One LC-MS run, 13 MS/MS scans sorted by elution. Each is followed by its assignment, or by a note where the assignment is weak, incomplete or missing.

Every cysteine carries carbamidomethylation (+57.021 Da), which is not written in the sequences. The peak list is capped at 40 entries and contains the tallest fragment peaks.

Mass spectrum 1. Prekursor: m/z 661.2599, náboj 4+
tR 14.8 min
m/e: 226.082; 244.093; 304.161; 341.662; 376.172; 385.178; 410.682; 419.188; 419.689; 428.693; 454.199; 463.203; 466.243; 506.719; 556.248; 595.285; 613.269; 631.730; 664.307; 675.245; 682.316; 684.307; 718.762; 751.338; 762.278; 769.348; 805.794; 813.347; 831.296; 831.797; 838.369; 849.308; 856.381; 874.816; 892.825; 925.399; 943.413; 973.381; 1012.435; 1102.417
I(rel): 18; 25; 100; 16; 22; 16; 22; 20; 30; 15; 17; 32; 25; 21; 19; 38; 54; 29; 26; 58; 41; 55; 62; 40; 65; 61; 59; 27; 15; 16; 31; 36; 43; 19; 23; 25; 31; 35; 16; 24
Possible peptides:
  RPPDESSSSSSSSSCECEAGHDER with an M+2 precursor, firm
Protein match: C4 group specific protein (GL50803_0013747, A8BTP1); Residues: 20-43
Peak assignments:
| m/z | ion |
|---|---|
| 304.16 | y(2) +ER |
| 419.19 | y(3) +D |
| 556.25 | y(4) +H |
| 613.27 | y(5) +G |
| 684.31 | y(6) +A |
| 813.35 | y(7) +E |
| 973.38 | y(8) +C |
| 1102.42 | y(9) +E |
| 631.73 | y(10) 2+ +C |
| 675.25 | y(11) 2+ +S |
| 718.76 | y(12) 2+ +S |
| 762.28 | y(13) 2+ +S |
| 805.79 | y(14) 2+ +S |
| 849.31 | y(15) 2+ +S |
| 892.83 | y(16) 2+ +S |
| 466.24 | b(4) |
| 595.29 | b(5) +E |
| 682.32 | b(6) +S |
| 341.66 | b(6) 2+ |
| 769.35 | b(7) +S |
| 385.18 | b(7) 2+ |
| 856.38 | b(8) +S |
| 428.69 | b(8) 2+ |
| 943.41 | b(9) +S |
| 664.31 | b(6)-H2O |
| 751.34 | b(7)-H2O |
| 376.17 | b(7)-H2O 2+ |
| 838.37 | b(8)-H2O |
| 419.69 | b(8)-H2O 2+ |
| 925.40 | b(9)-H2O |
| 463.20 | b(9)-H2O 2+ |
| 1012.44 | b(10)-H2O |
| 506.72 | b(10)-H2O 2+ |

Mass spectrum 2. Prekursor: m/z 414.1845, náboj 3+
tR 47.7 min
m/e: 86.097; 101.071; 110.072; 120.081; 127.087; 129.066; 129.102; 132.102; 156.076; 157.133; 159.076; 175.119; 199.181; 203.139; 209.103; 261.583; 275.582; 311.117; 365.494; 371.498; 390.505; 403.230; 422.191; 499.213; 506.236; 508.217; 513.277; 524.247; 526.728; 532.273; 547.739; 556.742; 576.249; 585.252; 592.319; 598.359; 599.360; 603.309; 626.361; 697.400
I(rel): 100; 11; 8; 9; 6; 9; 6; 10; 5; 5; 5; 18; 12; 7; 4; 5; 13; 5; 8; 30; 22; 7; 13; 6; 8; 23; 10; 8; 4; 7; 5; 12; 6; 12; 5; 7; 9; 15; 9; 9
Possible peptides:
  AGPGDNVGFNVR, carrying a calcium ion in place of two protons (+37.947 Da) at an undetermined site, tentative
Peak assignments:
| m/z | ion |
|---|---|
| 175.12 | y(1) +R |
| 592.32 | y(5) |
| 508.22 | y(9) 2+ |
| 556.74 | y(10) 2+ +P |
| 371.50 | y(10) 3+ |
| 585.25 | y(11) 2+ +G |
| 390.51 | y(11) 3+ |
| 129.07 | b(2) +AG |
| 499.21 | y(9)-H2O 2+ |
| 547.74 | y(10)-H2O 2+ |
| 576.25 | y(11)-H2O 2+ |
| 101.07 | a(2) |
| 120.08 | Imm-F |

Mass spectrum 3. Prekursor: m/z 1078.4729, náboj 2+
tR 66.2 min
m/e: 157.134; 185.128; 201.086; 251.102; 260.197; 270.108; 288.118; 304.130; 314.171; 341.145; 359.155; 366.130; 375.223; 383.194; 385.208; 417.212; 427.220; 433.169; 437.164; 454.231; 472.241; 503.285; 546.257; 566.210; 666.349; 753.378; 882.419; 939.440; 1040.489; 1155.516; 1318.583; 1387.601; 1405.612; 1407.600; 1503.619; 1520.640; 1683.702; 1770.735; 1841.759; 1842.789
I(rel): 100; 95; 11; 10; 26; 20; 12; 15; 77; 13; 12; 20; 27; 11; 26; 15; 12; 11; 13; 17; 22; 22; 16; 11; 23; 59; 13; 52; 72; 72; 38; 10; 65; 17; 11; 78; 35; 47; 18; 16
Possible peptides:
  AIEASYDSYDTGESYQDLK with an M+1 precursor, firm
Protein match: Serine carboxypeptidase (GL50803_0010843, A8B7A3); Residues: 311-329
Peak assignments:
| m/z | ion |
|---|---|
| 260.20 | y(2) +LK |
| 375.22 | y(3) +D |
| 503.29 | y(4) +Q |
| 666.35 | y(5) +Y |
| 753.38 | y(6) +S |
| 882.42 | y(7) +E |
| 939.44 | y(8) +G |
| 1040.49 | y(9) +T |
| 1155.52 | y(10) +D |
| 1318.58 | y(11) +Y |
| 1405.61 | y(12) +S |
| 1520.64 | y(13) +D |
| 1683.70 | y(14) +Y |
| 1770.74 | y(15) +S |
| 1841.76 | y(16) +A |
| 185.13 | b(2) +AI |
| 314.17 | b(3) +E |
| 385.21 | b(4) +A |
| 472.24 | b(5) +S |
| 1387.60 | y(12)-H2O |
| 1503.62 | y(13)-NH3 |
| 454.23 | b(5)-H2O |
| 157.13 | a(2) |
| 201.09 | internal EA |
| 251.10 | internal SY |
| 270.11 | internal EAS-H2O |
| 288.12 | internal EAS |
| 366.13 | internal SYD |
| 437.16 | internal ASYD |

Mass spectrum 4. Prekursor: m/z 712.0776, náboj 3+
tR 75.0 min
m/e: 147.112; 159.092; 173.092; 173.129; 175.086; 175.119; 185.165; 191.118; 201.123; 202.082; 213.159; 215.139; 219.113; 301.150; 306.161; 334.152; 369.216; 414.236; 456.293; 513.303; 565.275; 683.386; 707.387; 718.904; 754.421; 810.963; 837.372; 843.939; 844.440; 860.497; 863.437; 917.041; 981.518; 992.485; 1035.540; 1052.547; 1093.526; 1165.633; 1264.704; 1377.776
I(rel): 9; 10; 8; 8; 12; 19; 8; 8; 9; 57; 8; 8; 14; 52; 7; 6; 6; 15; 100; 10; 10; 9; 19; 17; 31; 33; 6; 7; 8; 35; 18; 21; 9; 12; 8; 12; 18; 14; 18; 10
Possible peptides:
  SNVIVLAATNRPNVIDPALR with an M+1 precursor, firm
Protein match: AAA family ATPase (GL50803_0016867, A8BUY7); Residues: 365-384
Peak assignments:
| m/z | ion |
|---|---|
| 175.12 | y(1) +R |
| 456.29 | y(4) +PAL |
| 1264.70 | y(11) |
| 683.39 | y(12) 2+ +T |
| 718.90 | y(13) 2+ +A |
| 754.42 | y(14) 2+ +A |
| 810.96 | y(15) 2+ +L |
| 860.50 | y(16) 2+ +V |
| 917.04 | y(17) 2+ +I |
| 202.08 | b(2) +SN |
| 301.15 | b(3) +V |
| 414.24 | b(4) +I |
| 513.30 | b(5) +V |
| 173.09 | internal AT |
| 185.17 | internal VI-CO |
| 213.16 | internal VI |

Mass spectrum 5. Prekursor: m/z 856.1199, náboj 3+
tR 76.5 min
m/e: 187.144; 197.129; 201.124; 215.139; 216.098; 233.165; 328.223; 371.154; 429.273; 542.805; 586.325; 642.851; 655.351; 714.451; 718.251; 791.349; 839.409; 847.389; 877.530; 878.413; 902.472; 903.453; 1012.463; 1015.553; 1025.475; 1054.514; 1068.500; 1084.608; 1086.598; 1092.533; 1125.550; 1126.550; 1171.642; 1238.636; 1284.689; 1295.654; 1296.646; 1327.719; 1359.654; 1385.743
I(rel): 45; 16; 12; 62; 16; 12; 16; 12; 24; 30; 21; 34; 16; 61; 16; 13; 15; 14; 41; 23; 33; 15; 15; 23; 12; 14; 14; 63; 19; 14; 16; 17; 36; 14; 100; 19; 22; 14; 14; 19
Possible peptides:
  VKETEFYDLLGVSPSADPQTIKK with an M+1 precursor, good
Protein match: Chaperone protein DnaJ subfamily A (GL50803_009808, A8BQU9); Residues: 2-24
Peak assignments:
| m/z | ion |
|---|---|
| 714.45 | y(6) |
| 1084.61 | y(10) |
| 542.81 | y(10) 2+ |
| 1171.64 | y(11) +S |
| 586.33 | y(11) 2+ |
| 1327.72 | y(13) +GV |
| 1012.46 | b(8) |
| 1125.55 | b(9) +L |
| 1238.64 | b(10) +L |
| 1295.65 | b(11) +G |
| 655.35 | y(13)-H2O 2+ |
| 1126.55 | b(9) M+1 |
| 1296.65 | b(11) M+1 |

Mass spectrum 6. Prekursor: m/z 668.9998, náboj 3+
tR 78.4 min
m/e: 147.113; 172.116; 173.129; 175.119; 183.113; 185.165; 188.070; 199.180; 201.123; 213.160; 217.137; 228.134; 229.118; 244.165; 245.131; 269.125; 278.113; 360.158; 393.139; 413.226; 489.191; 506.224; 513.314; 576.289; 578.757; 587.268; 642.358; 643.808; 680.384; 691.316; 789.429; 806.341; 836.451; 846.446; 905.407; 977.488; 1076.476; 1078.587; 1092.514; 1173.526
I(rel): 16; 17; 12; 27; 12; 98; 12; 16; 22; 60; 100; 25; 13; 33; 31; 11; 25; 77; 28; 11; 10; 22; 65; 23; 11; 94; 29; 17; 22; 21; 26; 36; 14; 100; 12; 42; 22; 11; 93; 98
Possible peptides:
  LVLNYDLPGNVDDYTHR with an M+1 precursor, firm
Protein match: RNA helicase (GL50803_0015048, A8BQW1); Residues: 540-556
Peak assignments:
| m/z | ion |
|---|---|
| 175.12 | y(1) +R |
| 413.23 | y(3) +TH |
| 576.29 | y(4) +Y |
| 691.32 | y(5) +D |
| 806.34 | y(6) +D |
| 905.41 | y(7) +V |
| 1076.48 | y(9) +GN |
| 1173.53 | y(10) +P |
| 587.27 | y(10) 2+ |
| 643.81 | y(11) 2+ +L |
| 213.16 | b(2) +LV |
| 578.76 | y(10)-NH3 2+ |
| 185.17 | a(2) |
| 269.13 | internal PGN |
| 393.14 | internal NYD |
| 506.22 | internal LNYD |

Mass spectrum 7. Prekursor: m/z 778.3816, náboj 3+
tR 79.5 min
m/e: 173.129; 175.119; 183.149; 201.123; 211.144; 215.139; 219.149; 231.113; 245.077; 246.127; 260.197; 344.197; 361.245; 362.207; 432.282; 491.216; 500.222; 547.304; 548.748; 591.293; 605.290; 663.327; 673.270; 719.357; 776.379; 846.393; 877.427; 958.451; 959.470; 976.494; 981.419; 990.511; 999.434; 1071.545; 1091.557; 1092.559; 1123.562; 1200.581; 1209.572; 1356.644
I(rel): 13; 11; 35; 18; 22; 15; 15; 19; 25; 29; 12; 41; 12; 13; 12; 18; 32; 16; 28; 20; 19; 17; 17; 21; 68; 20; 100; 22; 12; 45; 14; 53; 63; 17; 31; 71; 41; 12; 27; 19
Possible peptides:
  CIDFHPTQPLFVTGGDDATIK with an M+1 precursor, firm
Protein match: Coatomer alpha subunit (GL50803_0011953, A8B4T8); Residues: 57-77
Peak assignments:
| m/z | ion |
|---|---|
| 260.20 | y(2) +IK |
| 361.25 | y(3) +T |
| 432.28 | y(4) +A |
| 547.30 | y(5) +D |
| 719.36 | y(7) +GD |
| 776.38 | y(8) +G |
| 877.43 | y(9) +T |
| 976.49 | y(10) +V |
| 1123.56 | y(11) +F |
| 673.27 | b(5) |
| 999.43 | b(8) +PTQ |
| 500.22 | b(8) 2+ |
| 548.75 | b(9) 2+ +P |
| 1209.57 | b(10) +L |
| 605.29 | b(10) 2+ |
| 1356.64 | b(11) +F |
| 959.47 | y(10)-NH3 |
| 981.42 | b(8)-H2O |
| 491.22 | b(8)-H2O 2+ |
| 246.13 | a(2) |
| 173.13 | internal VT-CO |
| 183.15 | internal PL-CO |
| 201.12 | internal VT |
| 211.14 | internal PL |
| 215.14 | internal TI |

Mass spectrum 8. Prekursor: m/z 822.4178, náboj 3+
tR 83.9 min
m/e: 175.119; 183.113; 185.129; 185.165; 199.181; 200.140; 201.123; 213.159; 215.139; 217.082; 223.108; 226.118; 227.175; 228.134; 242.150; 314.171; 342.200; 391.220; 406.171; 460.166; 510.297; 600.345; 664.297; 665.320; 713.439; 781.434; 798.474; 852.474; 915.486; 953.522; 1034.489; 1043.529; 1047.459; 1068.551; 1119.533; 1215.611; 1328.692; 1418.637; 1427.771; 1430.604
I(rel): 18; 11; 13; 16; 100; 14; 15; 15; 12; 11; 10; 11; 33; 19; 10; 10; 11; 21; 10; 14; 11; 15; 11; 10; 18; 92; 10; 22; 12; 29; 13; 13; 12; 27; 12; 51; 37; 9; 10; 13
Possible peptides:
  LIDTNEYSTVIFDTAPTGHTLR with an M+1 precursor, good
Protein match: ATPase ASNA1 homolog (GL50803_7953, A8B3G9); Residues: 152-173
Peak assignments:
| m/z | ion |
|---|---|
| 175.12 | y(1) +R |
| 781.43 | y(7) |
| 391.22 | y(7) 2+ |
| 852.47 | y(8) +A |
| 953.52 | y(9) +T |
| 1068.55 | y(10) +D |
| 1215.61 | y(11) +F |
| 1328.69 | y(12) +I |
| 1427.77 | y(13) +V |
| 1119.53 | y(20) 2+ |
| 227.18 | b(2) +LI |
| 342.20 | b(3) +D |
| 199.18 | a(2) |
| 183.11 | internal TV-H2O |
| 185.17 | internal VI-CO |
| 201.12 | internal TV |
| 213.16 | internal VI |
| 215.14 | internal TL |
| 217.08 | internal DT |
| 460.17 | internal DTNE |

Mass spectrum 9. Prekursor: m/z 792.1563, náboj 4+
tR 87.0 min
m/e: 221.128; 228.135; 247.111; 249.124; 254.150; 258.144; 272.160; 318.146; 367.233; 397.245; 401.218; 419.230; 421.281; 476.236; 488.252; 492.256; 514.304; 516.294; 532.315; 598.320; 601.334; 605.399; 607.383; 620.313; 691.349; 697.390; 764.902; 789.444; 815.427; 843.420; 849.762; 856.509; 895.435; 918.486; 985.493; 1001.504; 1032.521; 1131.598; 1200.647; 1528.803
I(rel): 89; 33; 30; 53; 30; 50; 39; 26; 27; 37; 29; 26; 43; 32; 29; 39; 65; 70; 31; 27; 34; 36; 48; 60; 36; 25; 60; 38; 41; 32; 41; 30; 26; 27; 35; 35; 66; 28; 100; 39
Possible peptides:
  TFSVAIPTTSGTGSEVTPFSVITDEKEHVK with an M+1 precursor, tentative
Peak assignments:
| m/z | ion |
|---|---|
| 985.49 | y(8) |
| 1528.80 | y(13) |
| 764.90 | y(13) 2+ |
| 815.43 | y(14) 2+ +T |
| 1001.50 | y(18) 2+ |
| 249.12 | b(2) +TF |
| 918.49 | b(9) |
| 318.15 | b(3)-H2O |
| 488.25 | b(5)-H2O |
| 601.33 | b(6)-H2O |
| 221.13 | a(2) |
| 258.14 | internal SVA |

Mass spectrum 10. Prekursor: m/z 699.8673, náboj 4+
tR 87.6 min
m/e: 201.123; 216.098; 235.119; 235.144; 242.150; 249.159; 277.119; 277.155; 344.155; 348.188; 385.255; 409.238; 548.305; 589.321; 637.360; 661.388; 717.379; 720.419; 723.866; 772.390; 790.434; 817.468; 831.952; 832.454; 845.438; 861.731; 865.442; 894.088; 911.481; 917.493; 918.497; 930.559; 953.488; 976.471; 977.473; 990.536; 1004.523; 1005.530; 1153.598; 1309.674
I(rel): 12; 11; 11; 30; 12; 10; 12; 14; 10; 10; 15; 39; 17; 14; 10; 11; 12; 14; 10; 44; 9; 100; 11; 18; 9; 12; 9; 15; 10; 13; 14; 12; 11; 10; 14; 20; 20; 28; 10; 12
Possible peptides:
  IAGSALNAYNSAFEISQQLPPTHPIR with an M+1 precursor, good
Protein match: 14-3-3 protein (GL50803_006430, E2RU97); Residues: 149-174
Peak assignments:
| m/z | ion |
|---|---|
| 385.26 | y(3) +PIR |
| 720.42 | y(6) +PTH |
| 817.47 | y(7) +P |
| 409.24 | y(7) 2+ |
| 930.56 | y(8) +L |
| 637.36 | y(11) 2+ +SQQ |
| 831.95 | y(14) 2+ +FEI |
| 242.15 | b(3) +IAG |
| 216.10 | internal AGS |
| 344.16 | internal SQQ |
| 832.45 | y(14) 2+ M+1 |

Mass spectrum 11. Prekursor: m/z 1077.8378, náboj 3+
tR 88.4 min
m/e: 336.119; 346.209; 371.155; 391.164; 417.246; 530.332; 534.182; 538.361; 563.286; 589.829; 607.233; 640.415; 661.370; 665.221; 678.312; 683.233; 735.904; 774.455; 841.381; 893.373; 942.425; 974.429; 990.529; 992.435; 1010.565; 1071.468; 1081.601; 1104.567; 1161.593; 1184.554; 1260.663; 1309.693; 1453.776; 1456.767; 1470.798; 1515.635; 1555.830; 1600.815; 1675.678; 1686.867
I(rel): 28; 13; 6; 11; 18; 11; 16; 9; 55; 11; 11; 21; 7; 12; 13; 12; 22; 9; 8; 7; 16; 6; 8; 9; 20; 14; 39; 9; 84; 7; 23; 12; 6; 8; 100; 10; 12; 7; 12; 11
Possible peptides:
  RVIISAPSADAPMFVCGCNLETYDPSTMK with an M+1 precursor, firm
Peak assignments:
| m/z | ion |
|---|---|
| 563.29 | y(5) |
| 678.31 | y(6) +D |
| 841.38 | y(7) +Y |
| 942.43 | y(8) +T |
| 1071.47 | y(9) +E |
| 1184.55 | y(10) +L |
| 1515.64 | y(13) +GCN |
| 1675.68 | y(14) +C |
| 640.42 | b(6) |
| 1010.57 | b(10) |
| 1081.60 | b(11) +A |
| 589.83 | b(12) 2+ +P |
| 1309.69 | b(13) +M |
| 1456.77 | b(14) +F |
| 1555.83 | b(15) +V |
| 371.16 | internal PSAD |

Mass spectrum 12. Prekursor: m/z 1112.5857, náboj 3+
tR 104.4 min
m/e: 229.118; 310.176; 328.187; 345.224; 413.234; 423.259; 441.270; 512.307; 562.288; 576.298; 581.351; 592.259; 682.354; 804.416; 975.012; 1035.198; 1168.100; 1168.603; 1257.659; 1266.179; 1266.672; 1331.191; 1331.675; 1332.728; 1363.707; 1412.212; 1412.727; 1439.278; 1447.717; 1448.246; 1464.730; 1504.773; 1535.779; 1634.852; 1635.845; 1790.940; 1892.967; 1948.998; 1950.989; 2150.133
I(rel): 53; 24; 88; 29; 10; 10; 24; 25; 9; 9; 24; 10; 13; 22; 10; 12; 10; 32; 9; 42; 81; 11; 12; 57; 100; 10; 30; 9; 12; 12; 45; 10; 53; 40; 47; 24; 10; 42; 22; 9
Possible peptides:
  EVVIAYEPVWSIGTGVVATPEQAEEVHVGLR with an M+1 precursor, good
Peak assignments:
| m/z | ion |
|---|---|
| 345.22 | y(3) +GLR |
| 581.35 | y(5) +HV |
| 1363.71 | y(12) |
| 682.35 | y(12) 2+ |
| 1464.73 | y(13) +T |
| 1535.78 | y(14) +A |
| 1634.85 | y(15) +V |
| 1790.94 | y(17) +GV |
| 1949.00 | y(19) +GT |
| 975.01 | y(19) 2+ |
| 1168.10 | y(22) 2+ +WSI |
| 1266.18 | y(24) 2+ +PV |
| 1412.21 | y(26) 2+ +YE |
| 1447.72 | y(27) 2+ +A |
| 229.12 | b(2) +EV |
| 328.19 | b(3) +V |
| 441.27 | b(4) +I |
| 512.31 | b(5) +A |
| 804.42 | b(7) +YE |
| 1257.66 | y(24)-NH3 2+ |
| 310.18 | b(3)-H2O |
| 423.26 | b(4)-H2O |
| 1168.60 | b(10)-H2O |
| 1266.67 | y(24) 2+ M+1 |
| 1635.85 | y(15) M+1 |

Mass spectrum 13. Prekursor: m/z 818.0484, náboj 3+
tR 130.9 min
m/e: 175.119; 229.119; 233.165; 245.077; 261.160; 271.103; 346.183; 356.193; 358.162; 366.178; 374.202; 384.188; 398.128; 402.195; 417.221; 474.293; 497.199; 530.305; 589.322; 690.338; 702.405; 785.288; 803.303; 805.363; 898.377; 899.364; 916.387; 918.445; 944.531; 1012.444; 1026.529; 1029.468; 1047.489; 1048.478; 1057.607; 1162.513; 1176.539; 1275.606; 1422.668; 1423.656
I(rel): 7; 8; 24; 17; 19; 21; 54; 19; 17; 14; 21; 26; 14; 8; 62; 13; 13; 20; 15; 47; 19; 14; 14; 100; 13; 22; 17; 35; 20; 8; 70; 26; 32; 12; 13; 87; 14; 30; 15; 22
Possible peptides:
  ENDGVGCAILFIDEIDCIAGNR with an M+1 precursor, firm
Protein match: AAA family ATPase (GL50803_0016867, A8BUY7); Residues: 318-339
Peak assignments:
| m/z | ion |
|---|---|
| 175.12 | y(1) +R |
| 346.18 | y(3) +GN |
| 417.22 | y(4) +A |
| 530.31 | y(5) +I |
| 690.34 | y(6) +C |
| 805.36 | y(7) +D |
| 918.45 | y(8) +I |
| 1047.49 | y(9) +E |
| 1162.51 | y(10) +D |
| 1275.61 | y(11) +I |
| 1422.67 | y(12) +F |
| 803.30 | b(8) |
| 916.39 | b(9) +I |
| 1029.47 | b(10) +L |
| 1176.54 | b(11) +F |
| 398.13 | b(4)-H2O |
| 497.20 | b(5)-H2O |
| 785.29 | b(8)-H2O |
| 898.38 | b(9)-H2O |
| 899.36 | b(9)-NH3 |
| 1012.44 | b(10)-NH3 |
| 229.12 | internal ID |
| 233.17 | internal LF-CO |
| 245.08 | internal DE |
| 261.16 | internal LF |
| 356.19 | internal IAGN |
| 358.16 | internal IDE |

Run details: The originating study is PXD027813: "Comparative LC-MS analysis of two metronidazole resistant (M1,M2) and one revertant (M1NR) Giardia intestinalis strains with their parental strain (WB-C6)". The sample analysed here came from Giardia lamblia ATCC 50803. Recorded for this sample: material: trophozoite cells; medium: TYI-S-33; strain: WB-C6; genotype: parental, metronidazole sensitive. The protease used was trypsin. Tandem mass spectra were obtained on Q Exactive Plus by means of HCD fragmentation.